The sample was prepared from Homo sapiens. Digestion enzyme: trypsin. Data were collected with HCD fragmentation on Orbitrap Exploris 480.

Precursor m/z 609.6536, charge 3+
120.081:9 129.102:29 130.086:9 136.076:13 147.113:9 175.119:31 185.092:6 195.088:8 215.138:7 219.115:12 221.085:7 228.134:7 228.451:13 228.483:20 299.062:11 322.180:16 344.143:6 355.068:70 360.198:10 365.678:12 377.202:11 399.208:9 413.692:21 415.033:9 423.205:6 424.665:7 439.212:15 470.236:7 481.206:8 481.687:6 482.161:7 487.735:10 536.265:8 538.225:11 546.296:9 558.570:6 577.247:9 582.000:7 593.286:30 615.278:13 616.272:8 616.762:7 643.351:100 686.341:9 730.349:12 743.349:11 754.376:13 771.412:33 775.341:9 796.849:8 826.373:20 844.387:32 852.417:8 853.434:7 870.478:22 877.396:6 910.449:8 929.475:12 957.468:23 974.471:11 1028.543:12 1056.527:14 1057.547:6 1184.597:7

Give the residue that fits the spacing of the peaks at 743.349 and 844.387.
Subtraction gives 101.038, which matches the residue mass of threonine (T) (101.048).

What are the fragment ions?
175.119 y1 +R
360.198 y3 +AN
546.296 y5 +SV
643.351 y6 +P
322.180 y6 2+
771.412 y7 +Q
870.478 y8 +V
615.278 b6
743.349 b7 +Q
844.387 b8 +T
957.468 b9 +L
1056.527 b10 +V
1184.597 b11 +Q
754.376 y7-NH3
377.202 y7-H2O 2+
826.373 b8-H2O
413.692 b8-H2O 2+
470.236 b9-H2O 2+
929.475 a9
1028.543 a10
185.092 int. PS
215.138 int. TL
228.134 int. VQ

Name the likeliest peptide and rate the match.
NSRAEGQTLVQPSVANR
Match confidence: very high, 99%